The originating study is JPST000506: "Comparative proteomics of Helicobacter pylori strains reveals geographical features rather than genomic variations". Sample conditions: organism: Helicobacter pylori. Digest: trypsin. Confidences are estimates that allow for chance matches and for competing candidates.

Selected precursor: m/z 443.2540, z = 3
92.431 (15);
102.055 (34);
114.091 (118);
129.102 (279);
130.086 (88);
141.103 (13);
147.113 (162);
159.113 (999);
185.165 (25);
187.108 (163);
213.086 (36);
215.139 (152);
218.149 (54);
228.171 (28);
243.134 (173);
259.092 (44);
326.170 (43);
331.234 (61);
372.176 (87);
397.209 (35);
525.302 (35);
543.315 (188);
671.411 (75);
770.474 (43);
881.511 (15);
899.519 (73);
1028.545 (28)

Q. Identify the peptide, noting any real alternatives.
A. SVLEEVKPDLAK
Conf.: almost certain, 99%

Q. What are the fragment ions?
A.
* 102.055 = imm. E
* 129.102 = y1-H2O
* 130.086 = y1-NH3
* 147.113 = y1
* 159.113 = a2
* 187.108 = b2
* 213.086 = int PD
* 215.139 = int LE-CO
* 218.149 = y2
* 228.171 = int VK
* 243.134 = int LE
* 259.092 = int EE
* 326.170 = int PDL
* 331.234 = y3
* 372.176 = int LEE
* 397.209 = int PDLA
* 525.302 = y5-H2O
* 543.315 = y5
* 671.411 = y6
* 770.474 = y7
* 881.511 = y8-H2O
* 899.519 = y8

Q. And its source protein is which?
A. Cell shape-determining protein MreB (mreB, A0A2A6WC03, Helicobacter pylori), residues 274 to 285.

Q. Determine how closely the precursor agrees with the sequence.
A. Theory gives m/z 443.2538; the error is then +0.5 ppm.

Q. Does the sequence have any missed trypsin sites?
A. Zero.

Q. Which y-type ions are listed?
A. y1, y2, y3, y5, y6, y7 and y8.